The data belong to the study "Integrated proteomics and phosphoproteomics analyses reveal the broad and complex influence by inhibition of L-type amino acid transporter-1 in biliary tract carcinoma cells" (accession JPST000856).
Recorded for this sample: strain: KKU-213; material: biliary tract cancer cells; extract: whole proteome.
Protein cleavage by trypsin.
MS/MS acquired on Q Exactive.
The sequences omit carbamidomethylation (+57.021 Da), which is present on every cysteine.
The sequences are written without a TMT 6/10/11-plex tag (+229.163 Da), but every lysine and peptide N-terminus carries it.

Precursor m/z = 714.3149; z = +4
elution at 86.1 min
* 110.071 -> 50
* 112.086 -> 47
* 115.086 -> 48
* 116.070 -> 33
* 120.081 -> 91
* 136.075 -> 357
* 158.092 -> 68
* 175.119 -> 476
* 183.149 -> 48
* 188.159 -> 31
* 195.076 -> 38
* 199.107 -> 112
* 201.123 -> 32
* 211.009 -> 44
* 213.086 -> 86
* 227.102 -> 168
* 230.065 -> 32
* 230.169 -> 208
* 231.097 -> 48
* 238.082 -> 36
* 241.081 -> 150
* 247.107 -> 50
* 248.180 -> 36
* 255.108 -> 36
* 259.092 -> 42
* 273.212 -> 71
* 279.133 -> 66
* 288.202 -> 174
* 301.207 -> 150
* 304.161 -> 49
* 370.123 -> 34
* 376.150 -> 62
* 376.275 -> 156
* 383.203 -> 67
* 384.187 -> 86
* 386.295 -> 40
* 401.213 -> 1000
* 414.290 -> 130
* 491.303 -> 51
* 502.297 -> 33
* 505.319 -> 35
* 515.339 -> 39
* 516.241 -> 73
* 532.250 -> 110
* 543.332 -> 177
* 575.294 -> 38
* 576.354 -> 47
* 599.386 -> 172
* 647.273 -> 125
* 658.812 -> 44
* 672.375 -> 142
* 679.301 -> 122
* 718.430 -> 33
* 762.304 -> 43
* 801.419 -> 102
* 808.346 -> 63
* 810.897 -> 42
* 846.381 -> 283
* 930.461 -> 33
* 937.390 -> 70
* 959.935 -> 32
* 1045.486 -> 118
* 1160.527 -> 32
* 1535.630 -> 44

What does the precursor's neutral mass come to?
Neutral mass = 4 × (m/z − 1.00728) = 2853.230 Da.

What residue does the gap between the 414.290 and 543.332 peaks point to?
Observed difference: 129.042. Matching residue: glutamate (E). Residue mass: 129.043.

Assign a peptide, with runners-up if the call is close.
ALEEEEDDRPYDPEEEYDPER
Posterior probability: 99%

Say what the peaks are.
112.086 immonium R-NH3
136.075 immonium Y
158.092 y1-NH3
175.119 y1
199.107 internal-PE-CO
213.086 internal-DP
227.102 internal-PE
230.169 cleaved tag
231.097 internal-EE-CO
241.081 internal-EE-H2O
259.092 internal-EE
273.212 a1
301.207 b1
304.161 y2
376.150 internal-PYD
383.203 y3-H2O
384.187 y3-NH3
386.295 a2
401.213 y3
414.290 b2
515.339 a3
516.241 y4
532.250 internal-DRPY
543.332 b3
658.812 b9(2+)
672.375 b4
679.301 y5
801.419 b5
808.346 y6
846.381 b12(2+)
930.461 b6
937.390 y7
1045.486 b7

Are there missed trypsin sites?
Missed sites: 0.

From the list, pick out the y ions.
y1, y2, y3, y4, y5, y6 and y7.

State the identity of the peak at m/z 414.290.
mz=414.290; ion=b2; description=the first 2 residues (AL), charge 1+